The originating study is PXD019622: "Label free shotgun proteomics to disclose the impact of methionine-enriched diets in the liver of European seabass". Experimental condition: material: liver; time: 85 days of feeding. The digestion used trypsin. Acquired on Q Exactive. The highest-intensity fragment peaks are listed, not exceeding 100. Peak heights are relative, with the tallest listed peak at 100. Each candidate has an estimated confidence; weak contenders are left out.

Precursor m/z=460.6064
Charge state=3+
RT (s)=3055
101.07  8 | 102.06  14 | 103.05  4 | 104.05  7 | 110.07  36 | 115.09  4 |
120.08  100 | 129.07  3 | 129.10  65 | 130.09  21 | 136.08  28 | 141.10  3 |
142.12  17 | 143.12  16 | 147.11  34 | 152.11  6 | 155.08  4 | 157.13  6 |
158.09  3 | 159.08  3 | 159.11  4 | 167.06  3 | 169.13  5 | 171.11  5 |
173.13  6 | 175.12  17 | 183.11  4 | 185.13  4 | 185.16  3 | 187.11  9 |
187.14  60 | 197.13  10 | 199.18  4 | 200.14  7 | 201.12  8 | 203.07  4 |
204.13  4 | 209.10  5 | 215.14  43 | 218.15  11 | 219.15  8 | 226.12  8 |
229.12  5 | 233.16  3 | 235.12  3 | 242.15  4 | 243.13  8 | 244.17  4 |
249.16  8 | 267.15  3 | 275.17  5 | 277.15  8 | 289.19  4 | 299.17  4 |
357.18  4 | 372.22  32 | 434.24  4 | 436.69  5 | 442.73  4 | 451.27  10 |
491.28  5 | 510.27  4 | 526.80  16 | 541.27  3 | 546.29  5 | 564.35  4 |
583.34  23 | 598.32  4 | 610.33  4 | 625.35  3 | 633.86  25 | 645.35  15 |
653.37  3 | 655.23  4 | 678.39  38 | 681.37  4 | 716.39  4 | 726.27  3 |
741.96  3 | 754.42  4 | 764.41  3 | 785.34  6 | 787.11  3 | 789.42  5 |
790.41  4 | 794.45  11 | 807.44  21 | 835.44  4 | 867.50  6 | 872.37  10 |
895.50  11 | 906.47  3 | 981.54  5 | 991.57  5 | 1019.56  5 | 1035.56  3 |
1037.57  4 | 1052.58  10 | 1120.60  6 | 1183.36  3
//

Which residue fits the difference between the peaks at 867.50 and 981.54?
That is a gap of 114.04, so it matches asparagine (N) (residue mass 114.04).

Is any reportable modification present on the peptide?
None.

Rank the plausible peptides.
ITLANLRPEPGAK
Confidence: 99%

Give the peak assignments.
| m/z | ion |
|---|---|
| 147.11 | y(1) |
| 218.15 | y(2) |
| 275.17 | y(3) |
| 372.22 | y(4) |
| 598.32 | y(6) |
| 754.42 | y(7) |
| 867.50 | y(8) |
| 981.54 | y(9) |
| 491.28 | y(9) 2+ |
| 1052.58 | y(10) |
| 526.80 | y(10) 2+ |
| 583.34 | y(11) 2+ |
| 633.86 | y(12) 2+ |
| 215.14 | b(2) |
| 129.10 | y(1)-H2O |
| 130.09 | y(1)-NH3 |
| 200.14 | y(2)-H2O |
| 201.12 | y(2)-NH3 |
| 1035.56 | y(10)-NH3 |
| 625.35 | y(12)-NH3 2+ |
| 197.13 | b(2)-H2O |
| 187.14 | a(2) |
| 226.12 | int PGA |
| 299.17 | int LAN |
| 102.06 | immonium E |

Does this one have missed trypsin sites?
None were missed.

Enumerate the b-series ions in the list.
b2.

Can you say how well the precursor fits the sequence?
Calculated m/z 460.6050 implies an error of +3.0 ppm.